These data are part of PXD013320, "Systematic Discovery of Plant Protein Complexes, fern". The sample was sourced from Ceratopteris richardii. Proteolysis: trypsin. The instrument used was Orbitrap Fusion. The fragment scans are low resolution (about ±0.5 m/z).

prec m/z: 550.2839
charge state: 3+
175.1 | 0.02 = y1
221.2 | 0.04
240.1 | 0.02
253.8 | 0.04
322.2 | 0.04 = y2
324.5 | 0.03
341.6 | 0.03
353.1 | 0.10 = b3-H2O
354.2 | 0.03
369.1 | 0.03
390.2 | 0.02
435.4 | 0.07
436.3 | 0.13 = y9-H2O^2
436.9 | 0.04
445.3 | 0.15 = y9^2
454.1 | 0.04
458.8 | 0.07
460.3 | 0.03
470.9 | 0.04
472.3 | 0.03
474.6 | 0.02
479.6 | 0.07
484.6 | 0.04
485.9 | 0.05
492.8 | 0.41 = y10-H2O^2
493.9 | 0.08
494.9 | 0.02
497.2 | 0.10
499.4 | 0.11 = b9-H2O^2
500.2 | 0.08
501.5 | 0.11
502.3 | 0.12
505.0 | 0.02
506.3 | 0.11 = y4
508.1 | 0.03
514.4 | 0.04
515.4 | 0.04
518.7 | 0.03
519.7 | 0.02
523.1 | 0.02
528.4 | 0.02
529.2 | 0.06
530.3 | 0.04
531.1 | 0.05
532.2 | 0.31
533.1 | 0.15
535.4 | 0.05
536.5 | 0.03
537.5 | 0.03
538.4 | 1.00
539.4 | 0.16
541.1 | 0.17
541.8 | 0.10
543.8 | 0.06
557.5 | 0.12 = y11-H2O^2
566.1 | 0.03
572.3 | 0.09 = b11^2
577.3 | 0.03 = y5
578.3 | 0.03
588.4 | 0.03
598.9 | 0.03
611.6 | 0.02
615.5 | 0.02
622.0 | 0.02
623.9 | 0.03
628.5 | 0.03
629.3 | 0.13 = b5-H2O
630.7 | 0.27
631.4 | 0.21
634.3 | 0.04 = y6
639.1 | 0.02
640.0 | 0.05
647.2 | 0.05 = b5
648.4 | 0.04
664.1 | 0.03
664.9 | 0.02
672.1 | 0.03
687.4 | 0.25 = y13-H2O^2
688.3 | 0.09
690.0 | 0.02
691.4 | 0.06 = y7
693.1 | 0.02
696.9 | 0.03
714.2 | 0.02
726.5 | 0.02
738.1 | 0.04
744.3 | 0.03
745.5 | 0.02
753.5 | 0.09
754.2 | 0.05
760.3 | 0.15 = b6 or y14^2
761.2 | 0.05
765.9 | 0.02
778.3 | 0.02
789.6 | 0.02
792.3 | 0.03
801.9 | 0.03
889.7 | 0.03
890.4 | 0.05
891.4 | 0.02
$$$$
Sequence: EQIFELPTGGAAIM(ox)R
Match confidence: high
Mods: oxidation on M14
Theoretical neutral mass: 1647.8290 Da
Bonds covered: 8 of 14
Precursor neutral mass: 1647.830 Da
Stretches of unproven order: E1-E5, P7-T8, A12-I13